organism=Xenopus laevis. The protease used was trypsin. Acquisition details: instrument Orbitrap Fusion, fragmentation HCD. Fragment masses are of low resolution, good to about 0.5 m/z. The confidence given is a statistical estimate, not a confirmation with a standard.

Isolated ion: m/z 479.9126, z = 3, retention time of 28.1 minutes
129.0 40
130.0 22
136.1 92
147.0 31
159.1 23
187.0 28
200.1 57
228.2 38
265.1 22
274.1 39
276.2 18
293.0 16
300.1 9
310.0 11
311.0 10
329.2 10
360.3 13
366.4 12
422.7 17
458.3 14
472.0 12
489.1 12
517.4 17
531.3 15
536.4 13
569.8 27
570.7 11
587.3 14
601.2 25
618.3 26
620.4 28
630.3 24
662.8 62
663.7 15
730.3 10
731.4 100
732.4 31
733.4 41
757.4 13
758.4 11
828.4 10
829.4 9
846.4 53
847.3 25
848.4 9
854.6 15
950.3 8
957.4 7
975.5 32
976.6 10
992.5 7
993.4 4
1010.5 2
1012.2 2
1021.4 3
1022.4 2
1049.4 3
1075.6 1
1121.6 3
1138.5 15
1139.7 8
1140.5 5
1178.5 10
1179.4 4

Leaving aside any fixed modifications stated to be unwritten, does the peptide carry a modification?
No, there is none to report.

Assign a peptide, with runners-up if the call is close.
* IGEYEDLSRVEK (very high)

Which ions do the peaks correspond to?
129.0: y1-H2O
136.1: imm(Y)
147.0: y1
276.2: y2
300.1: b3
366.4: y6^2
531.3: y4
569.8: y9^2
601.2: y5-NH3
618.3: y5
662.8: y11^2
731.4: y6
732.4: y6 M+1
828.4: y7-H2O
846.4: y7
847.3: y7 M+1
975.5: y8
976.6: y8 M+1
1121.6: y9-NH3
1138.5: y9
1139.7: y9 M+1

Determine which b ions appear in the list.
b3.

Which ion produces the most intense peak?
m/z 731.4 corresponds to y6, i.e. the last 6 residues (LSRVEK), charge 1+.

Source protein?
MGC81145 protein (tbcb.L, Q6NU87), residues 96 to 107; the same sequence is also encoded elsewhere (other genes: 2).

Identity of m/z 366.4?
Ion y6^2 is the peak at m/z 366.4: the last 6 residues (LSRVEK), charge 2+.